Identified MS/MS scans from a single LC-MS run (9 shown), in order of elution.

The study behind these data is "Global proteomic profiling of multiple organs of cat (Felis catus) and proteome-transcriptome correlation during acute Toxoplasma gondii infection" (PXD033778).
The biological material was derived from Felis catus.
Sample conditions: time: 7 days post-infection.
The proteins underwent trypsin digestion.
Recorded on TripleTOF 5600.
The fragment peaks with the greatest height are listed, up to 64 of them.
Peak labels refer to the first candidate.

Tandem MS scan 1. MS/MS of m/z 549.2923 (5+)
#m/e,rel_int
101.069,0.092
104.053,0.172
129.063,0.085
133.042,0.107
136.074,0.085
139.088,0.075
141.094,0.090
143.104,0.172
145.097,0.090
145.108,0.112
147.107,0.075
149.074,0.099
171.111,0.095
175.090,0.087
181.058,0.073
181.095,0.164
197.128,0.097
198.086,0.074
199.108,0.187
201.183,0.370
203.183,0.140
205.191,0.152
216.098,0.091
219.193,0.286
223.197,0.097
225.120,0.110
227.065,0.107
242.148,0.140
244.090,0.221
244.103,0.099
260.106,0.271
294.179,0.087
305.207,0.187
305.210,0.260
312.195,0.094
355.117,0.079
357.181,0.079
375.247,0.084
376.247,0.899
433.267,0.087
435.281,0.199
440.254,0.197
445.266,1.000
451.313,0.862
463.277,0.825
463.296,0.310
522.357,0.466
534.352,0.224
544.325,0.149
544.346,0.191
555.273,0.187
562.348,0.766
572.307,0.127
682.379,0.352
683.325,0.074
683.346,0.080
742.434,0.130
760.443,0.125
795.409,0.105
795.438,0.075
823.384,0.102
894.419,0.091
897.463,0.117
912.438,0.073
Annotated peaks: 451.313 (y1) | 522.357 (y2) | 682.379 (y3) | 897.463 (y5) | 376.247 (b1) | 463.277 (b2) | 562.348 (b3) | 760.443 (b5) | 445.266 (b2-H2O) | 742.434 (b5-H2O) | 435.281 (a2) | 534.352 (a3) | 171.111 (int(PT-CO)) | 181.095 (int(PT-H2O)) | 197.128 (int(VP)) | 199.108 (int(PT)) | 242.148 (int(IQ)) | 244.090 (int(QD)) | 260.106 (int(MQ)) | 555.273 (int(PTIQD)) | 683.325 (int(PTIQDQ)) | 101.069 (imm. Q) | 104.053 (imm. M) | 133.042 (imm. C(cam)) | 305.210 (intact tag)
Leading candidate: [iTRAQ8plex]-ASVPTIQDQASAMQLSQC[Carbamidomethyl]AK[iTRAQ8plex]
Posterior probability: 90%
Intensity explained: 63%
Bonds covered: 8 of 19
Neutral mass: 2741.425 Da

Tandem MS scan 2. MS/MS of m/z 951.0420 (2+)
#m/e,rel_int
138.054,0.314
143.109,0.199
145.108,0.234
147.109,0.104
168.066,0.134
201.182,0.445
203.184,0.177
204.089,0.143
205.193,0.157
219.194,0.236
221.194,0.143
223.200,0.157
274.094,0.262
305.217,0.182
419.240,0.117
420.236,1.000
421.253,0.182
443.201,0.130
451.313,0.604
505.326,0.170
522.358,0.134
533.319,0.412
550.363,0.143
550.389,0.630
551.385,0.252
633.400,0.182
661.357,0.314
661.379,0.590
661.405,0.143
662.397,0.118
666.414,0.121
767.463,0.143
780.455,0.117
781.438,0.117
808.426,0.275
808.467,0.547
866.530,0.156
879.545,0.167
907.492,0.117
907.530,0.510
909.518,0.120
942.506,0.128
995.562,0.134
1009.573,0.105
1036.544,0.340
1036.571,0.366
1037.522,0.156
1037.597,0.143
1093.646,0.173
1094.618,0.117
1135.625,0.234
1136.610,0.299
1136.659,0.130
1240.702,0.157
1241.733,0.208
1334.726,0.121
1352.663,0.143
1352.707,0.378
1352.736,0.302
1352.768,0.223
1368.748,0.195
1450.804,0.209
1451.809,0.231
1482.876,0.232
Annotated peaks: 451.313 (y1) | 550.389 (y2) | 1093.646 (y7) | 1240.702 (y8) | 1368.748 (y9) | 420.236 (b1) | 533.319 (b2) | 661.379 (b3) | 907.530 (b5) | 1036.571 (b6) | 1135.625 (b7) | 505.326 (a2)
Leading candidate: [iTRAQ8plex]-DLQFVEVTDVK[iTRAQ8plex]
Posterior probability: 99%
Intensity explained: 33%
Bonds covered: 9 of 10
Neutral mass: 1900.069 Da

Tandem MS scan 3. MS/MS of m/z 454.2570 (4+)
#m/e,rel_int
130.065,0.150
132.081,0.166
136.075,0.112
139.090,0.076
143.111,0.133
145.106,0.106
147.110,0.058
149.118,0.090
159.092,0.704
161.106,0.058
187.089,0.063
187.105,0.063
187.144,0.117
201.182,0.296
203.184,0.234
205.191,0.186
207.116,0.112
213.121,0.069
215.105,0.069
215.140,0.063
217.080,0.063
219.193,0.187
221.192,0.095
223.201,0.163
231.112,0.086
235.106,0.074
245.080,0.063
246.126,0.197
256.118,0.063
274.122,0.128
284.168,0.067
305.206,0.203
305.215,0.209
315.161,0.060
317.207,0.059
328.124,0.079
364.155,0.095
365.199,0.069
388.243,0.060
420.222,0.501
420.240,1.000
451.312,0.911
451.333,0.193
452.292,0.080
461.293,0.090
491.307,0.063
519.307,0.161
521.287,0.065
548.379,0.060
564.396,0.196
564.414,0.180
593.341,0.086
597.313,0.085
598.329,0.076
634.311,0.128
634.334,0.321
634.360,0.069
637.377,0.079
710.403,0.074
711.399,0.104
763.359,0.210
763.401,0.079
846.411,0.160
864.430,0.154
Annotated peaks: 451.312 (y1) | 564.396 (y2) | 420.240 (b1) | 519.307 (b2) | 634.334 (b3) | 864.430 (b5) | 846.411 (b5-H2O) | 491.307 (a2) | 159.092 (imm. W) | 305.215 (intact tag)
Leading candidate: [iTRAQ8plex]-DVDETISWIK[iTRAQ8plex]
Posterior probability: 99%
Intensity explained: 39%
Bonds covered: 6 of 9
Neutral mass: 1812.999 Da

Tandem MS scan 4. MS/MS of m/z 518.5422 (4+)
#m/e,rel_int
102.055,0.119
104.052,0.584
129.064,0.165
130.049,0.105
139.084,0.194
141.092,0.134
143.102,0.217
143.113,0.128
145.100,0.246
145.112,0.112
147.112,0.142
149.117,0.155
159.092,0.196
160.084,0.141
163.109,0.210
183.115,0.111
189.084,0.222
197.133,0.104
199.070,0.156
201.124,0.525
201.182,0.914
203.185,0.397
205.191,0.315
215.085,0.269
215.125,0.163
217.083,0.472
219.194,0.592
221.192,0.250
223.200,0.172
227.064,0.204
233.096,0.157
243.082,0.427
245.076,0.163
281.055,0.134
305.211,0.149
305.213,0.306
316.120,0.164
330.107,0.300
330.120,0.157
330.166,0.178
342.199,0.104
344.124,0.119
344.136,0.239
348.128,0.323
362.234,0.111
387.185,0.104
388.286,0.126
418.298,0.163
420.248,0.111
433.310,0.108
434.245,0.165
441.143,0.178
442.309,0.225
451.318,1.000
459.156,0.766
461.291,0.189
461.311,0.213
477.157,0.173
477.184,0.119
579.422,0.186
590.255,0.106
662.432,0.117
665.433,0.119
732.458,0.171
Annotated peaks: 451.318 (y1) | 442.309 (y2(2+)) | 130.049 (b1) | 477.157 (b4) | 590.255 (b5) | 732.458 (y8-H2O(2+)) | 243.082 (b2-H2O) | 344.124 (b3-H2O) | 459.156 (b4-H2O) | 102.055 (a1) | 233.096 (a2) | 330.166 (int(TDL)) | 342.199 (int(DLL)) | 104.052 (imm. M) | 305.211 (intact tag)
Leading candidate: [Acetyl]-SMTDLLGAEDIK[iTRAQ8plex]K[iTRAQ8plex]
Posterior probability: 90%
Intensity explained: 29%
Bonds covered: 5 of 12
Neutral mass: 2070.140 Da

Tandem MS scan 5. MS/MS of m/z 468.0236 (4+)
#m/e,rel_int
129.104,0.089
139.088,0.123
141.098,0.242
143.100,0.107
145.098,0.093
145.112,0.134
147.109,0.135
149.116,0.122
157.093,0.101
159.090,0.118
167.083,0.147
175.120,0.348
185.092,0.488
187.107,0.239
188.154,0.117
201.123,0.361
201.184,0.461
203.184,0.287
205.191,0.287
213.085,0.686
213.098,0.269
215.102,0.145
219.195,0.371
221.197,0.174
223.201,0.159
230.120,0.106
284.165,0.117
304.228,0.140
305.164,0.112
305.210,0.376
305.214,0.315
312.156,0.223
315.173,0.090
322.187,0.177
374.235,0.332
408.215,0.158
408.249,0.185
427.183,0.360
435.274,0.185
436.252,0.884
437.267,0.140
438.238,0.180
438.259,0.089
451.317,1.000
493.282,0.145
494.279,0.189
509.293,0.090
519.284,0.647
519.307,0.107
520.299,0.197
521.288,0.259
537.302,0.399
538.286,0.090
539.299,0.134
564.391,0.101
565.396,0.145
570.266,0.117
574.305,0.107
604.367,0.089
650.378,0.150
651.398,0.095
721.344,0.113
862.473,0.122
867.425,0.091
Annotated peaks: 451.317 (y1) | 564.391 (y2) | 862.473 (b5) | 305.214 (intact tag)
Leading candidate: [iTRAQ8plex]-EVTLDDISQIK[iTRAQ8plex]
Posterior probability: 90%
Intensity explained: 11%
Bonds covered: 3 of 10
Neutral mass: 1868.065 Da

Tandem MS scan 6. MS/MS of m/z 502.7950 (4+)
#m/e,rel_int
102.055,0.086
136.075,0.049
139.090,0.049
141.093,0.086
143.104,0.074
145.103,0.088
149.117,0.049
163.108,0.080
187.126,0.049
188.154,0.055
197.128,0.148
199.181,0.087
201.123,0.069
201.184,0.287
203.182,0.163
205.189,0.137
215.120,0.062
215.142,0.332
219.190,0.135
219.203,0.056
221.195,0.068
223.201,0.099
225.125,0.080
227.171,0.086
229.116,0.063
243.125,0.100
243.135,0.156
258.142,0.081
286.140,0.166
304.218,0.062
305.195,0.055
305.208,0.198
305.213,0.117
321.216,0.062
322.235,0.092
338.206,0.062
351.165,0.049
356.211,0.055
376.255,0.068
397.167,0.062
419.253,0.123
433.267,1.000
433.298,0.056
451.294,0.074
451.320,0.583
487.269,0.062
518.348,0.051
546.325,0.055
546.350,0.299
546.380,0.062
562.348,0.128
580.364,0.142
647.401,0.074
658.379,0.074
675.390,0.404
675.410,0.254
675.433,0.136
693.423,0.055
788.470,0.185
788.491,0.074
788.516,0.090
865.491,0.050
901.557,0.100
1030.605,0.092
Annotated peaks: 451.320 (y1) | 580.364 (y2) | 865.491 (y5) | 788.470 (y11(2+)) | 433.267 (b1) | 546.350 (b2) | 675.390 (b3) | 788.491 (b4) | 901.557 (b5) | 1030.605 (b6) | 562.348 (y2-H2O) | 675.433 (y3-H2O) | 658.379 (b3-NH3) | 647.401 (a3) | 201.123 (int(DL-CO)) | 225.125 (int(IE-H2O)) | 229.116 (int(DL)) | 243.135 (int(IE)) | 286.140 (int(LGD)) | 102.055 (imm. E) | 305.213 (intact tag)
Leading candidate: [iTRAQ8plex]-QIEILELGDLEK[iTRAQ8plex]
Posterior probability: 99%
Intensity explained: 50%
Bonds covered: 9 of 11
Neutral mass: 2007.151 Da

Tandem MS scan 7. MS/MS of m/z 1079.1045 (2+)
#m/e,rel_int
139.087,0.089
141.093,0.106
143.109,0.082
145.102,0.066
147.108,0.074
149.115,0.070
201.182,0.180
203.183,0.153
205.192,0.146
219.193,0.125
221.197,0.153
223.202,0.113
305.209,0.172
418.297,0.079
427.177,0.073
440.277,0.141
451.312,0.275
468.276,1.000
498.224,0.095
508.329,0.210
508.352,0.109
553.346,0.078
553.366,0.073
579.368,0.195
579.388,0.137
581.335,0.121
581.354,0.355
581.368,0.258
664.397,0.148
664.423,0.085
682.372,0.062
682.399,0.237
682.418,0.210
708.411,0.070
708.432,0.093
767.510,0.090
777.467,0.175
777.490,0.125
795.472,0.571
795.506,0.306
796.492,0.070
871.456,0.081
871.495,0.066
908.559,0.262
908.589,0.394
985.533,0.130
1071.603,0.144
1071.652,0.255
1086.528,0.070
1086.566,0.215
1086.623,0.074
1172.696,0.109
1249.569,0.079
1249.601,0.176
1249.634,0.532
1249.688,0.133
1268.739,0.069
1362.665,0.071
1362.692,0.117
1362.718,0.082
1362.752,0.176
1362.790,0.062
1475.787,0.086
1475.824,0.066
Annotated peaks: 451.312 (y1) | 579.368 (y3) | 708.411 (y4) | 871.495 (y5) | 985.533 (y6) | 1086.566 (y7) | 1249.634 (y8) | 1362.718 (y9) | 1475.787 (y10) | 468.276 (b1) | 581.354 (b2) | 682.399 (b3) | 795.506 (b4) | 908.589 (b5) | 1071.652 (b6) | 1172.696 (b7) | 664.397 (b3-H2O) | 777.490 (b4-H2O) | 1268.739 (b8-H2O) | 440.277 (a1) | 553.366 (a2)
Leading candidate: [iTRAQ8plex]-YITLIYTNYEAGK[iTRAQ8plex]
Posterior probability: 99%
Intensity explained: 47%
Bonds covered: 11 of 12
Neutral mass: 2156.194 Da

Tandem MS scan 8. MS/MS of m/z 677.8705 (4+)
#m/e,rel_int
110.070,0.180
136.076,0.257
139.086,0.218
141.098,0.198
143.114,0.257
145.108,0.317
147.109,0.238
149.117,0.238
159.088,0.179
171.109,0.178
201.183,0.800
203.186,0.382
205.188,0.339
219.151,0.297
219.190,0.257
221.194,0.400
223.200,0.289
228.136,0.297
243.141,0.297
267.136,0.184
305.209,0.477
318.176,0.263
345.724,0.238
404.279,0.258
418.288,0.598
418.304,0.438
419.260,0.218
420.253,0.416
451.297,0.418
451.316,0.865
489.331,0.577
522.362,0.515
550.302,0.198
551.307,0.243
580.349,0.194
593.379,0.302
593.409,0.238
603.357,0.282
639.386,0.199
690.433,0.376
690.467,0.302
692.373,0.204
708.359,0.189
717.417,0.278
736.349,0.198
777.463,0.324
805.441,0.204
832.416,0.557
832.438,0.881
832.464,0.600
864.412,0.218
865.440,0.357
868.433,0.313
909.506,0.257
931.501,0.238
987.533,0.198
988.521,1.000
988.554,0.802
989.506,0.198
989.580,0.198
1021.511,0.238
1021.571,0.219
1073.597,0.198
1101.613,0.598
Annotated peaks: 451.316 (y1) | 522.362 (y2) | 593.379 (y3) | 690.433 (y4) | 345.724 (y4(2+)) | 777.463 (y5) | 418.304 (b1) | 489.331 (b2) | 717.417 (b5) | 832.438 (b6) | 931.501 (b7) | 988.521 (b8) | 1101.613 (b9) | 987.533 (y17-H2O(2+)) | 305.209 (intact tag)
Leading candidate: [iTRAQ8plex]-LAGGNDVGIFVAGVLEDSPAAK[iTRAQ8plex]
Posterior probability: 90%
Intensity explained: 33%
Bonds covered: 12 of 21
Neutral mass: 2707.453 Da

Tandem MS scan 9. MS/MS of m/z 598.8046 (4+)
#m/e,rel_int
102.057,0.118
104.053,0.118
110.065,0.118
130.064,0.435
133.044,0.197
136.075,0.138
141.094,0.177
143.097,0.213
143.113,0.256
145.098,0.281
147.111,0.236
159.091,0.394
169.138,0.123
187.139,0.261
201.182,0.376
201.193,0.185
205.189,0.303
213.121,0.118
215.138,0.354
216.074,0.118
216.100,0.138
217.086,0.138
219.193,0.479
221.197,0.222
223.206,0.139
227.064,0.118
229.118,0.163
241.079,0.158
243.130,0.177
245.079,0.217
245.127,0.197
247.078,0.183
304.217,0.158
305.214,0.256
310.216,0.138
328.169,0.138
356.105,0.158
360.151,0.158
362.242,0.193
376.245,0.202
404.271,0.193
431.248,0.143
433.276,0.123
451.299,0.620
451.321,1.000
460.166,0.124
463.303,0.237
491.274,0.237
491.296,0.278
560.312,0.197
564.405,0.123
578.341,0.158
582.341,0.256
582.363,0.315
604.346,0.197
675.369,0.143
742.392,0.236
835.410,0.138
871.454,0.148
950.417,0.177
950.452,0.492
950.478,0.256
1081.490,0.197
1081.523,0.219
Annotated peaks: 451.321 (y1) | 582.363 (y2) | 742.392 (y3) | 491.296 (b1) | 835.410 (b4) | 950.452 (b5) | 1081.490 (b6) | 560.312 (b2-H2O) | 463.303 (a1) | 460.166 (int(SQED)) | 102.057 (imm. E) | 104.053 (imm. M) | 133.044 (imm. C(cam)) | 159.091 (imm. W) | 305.214 (intact tag)
Leading candidate: [iTRAQ8plex]-WSQEDMLTLLEC[Carbamidomethyl]MK[iTRAQ8plex]
Posterior probability: 99%
Intensity explained: 30%
Bonds covered: 7 of 13
Neutral mass: 2391.189 Da